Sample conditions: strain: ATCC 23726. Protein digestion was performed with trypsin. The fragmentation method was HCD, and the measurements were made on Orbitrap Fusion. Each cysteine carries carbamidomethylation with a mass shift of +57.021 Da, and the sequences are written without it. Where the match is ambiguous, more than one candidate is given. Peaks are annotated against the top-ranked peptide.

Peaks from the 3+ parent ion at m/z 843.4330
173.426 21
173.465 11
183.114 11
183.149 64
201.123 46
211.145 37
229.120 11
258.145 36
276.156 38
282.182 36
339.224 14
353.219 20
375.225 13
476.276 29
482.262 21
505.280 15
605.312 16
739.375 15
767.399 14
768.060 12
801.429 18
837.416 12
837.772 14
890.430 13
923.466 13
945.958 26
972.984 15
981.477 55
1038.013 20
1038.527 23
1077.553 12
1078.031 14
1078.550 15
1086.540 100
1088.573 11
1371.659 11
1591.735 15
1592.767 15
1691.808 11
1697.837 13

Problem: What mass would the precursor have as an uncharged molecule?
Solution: 2527.277 Da = 3 × (m/z − 1.00728).

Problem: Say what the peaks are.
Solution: 276.156 y2 +EK; 375.225 y3 +V; 476.276 y4 +T; 605.312 y5 +E; 801.429 y7 +PV; 1591.735 y13; 945.958 y16^2 +AEV; 981.477 y17^2 +A; 1038.013 y18^2 +I; 1086.540 y19^2 +P; 767.399 y20^3 +K; 229.120 b2 +EV; 1077.553 b19^2; 258.145 y2-18; 1078.031 y19-17^2; 201.123 a2; 837.416 parent-18^3; 837.772 parent-17^3; 183.149 internal PI-28; 211.145 internal PI; 282.182 internal PIA; 353.219 internal PIAA; 482.262 internal PIAAE

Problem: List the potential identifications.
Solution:
1. EVKPIAAEVDENERFPVETVEK [99%]